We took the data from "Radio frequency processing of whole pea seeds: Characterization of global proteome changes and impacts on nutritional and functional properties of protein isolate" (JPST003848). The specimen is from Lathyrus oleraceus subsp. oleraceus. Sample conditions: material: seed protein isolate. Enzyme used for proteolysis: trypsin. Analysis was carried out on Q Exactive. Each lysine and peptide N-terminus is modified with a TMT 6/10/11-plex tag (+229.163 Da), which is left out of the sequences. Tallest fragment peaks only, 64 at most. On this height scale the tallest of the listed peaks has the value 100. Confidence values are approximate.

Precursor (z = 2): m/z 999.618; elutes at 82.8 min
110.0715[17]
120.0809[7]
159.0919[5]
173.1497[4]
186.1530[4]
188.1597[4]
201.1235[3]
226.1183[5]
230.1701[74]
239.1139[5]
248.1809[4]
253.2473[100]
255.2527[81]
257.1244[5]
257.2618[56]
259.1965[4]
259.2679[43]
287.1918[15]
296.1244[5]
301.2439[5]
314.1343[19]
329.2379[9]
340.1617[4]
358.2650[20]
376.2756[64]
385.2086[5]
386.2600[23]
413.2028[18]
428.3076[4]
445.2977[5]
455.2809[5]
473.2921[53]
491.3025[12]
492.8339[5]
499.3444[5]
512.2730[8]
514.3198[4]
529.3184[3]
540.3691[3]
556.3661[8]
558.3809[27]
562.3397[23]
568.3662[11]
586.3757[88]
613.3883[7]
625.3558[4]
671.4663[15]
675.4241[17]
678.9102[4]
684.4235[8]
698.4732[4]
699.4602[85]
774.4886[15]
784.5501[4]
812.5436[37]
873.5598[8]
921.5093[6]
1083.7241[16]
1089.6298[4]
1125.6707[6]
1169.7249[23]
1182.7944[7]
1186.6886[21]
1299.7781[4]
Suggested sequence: GVSLLLPTDVVIADK
Chance of being right: 0.99
Mods: only the fixed ones
Chemical formula: C86[13C]8H162N18[15N]2O26
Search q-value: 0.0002
Protein: Phosphoglycerate kinase (KIW84_010284, A0A9D5BBA5)
Location: 356-370
Order not fixed by the main ion series: T8-D9
Fragment ions:
- 201.1235: internal SL
- 230.1701: intact tag
- 259.1965: a1
- 287.1918: b1
- 296.1244: internal PTD-H2O
- 314.1343: internal PTD
- 358.2650: a2
- 376.2756: y1
- 386.2600: b2
- 413.2028: internal PTDV
- 445.2977: a3
- 455.2809: b3-H2O
- 473.2921: b3
- 491.3025: y2
- 512.2730: internal PTDVV
- 558.3809: a4
- 562.3397: y3
- 568.3662: b4-H2O
- 586.3757: b4
- 625.3558: internal PTDVVI
- 671.4663: a5
- 675.4241: y4
- 699.4602: b5
- 774.4886: y5
- 784.5501: a6
- 812.5436: b6
- 873.5598: y6
- 1089.6298: y8
- 1125.6707: b9
- 1186.6886: y9
- 1299.7781: y10